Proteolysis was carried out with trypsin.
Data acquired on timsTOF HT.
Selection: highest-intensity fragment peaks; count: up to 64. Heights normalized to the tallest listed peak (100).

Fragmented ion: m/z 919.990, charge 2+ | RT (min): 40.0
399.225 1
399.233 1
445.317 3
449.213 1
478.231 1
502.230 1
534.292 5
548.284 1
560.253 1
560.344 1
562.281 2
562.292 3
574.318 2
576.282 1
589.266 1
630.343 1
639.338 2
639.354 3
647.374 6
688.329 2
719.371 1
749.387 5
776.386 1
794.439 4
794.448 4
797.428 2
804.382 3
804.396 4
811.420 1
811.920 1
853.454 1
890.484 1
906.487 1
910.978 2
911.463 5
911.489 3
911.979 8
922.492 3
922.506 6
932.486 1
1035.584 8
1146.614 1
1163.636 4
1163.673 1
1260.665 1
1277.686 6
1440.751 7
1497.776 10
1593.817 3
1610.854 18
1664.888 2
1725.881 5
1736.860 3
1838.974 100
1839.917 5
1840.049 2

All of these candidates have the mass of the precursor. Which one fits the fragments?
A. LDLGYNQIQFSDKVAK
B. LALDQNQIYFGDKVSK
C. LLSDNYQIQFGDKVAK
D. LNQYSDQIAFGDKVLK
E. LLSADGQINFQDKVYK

A, LDLGYNQIQFSDKVAK. Count the b and y ions that match: 18 for A, 1 for B, 4 for C, 1 for D and 1 for E.

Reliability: secure
Assigned peaks:
1838.974  prec
1610.854  y14
1497.776  y13
1035.584  y9
1440.751  y12
647.374  y6
922.506  y8
1277.686  y11
1725.881  y15
911.463  prec-NH3++
749.387  y13++
534.292  a5
794.439  y7
1163.636  y10
445.317  y4
562.292  b5
804.382  b7
1593.817  y14-NH3
639.354  y11++
797.428  y14-NH3++
910.978  prec-H2O++
560.344  y5
811.920  b14++ isotope
1260.665  y11-NH3
811.420  b14++
630.343  y6-NH3
1146.614  y10-NH3
478.231  internal FSDK
399.225  b4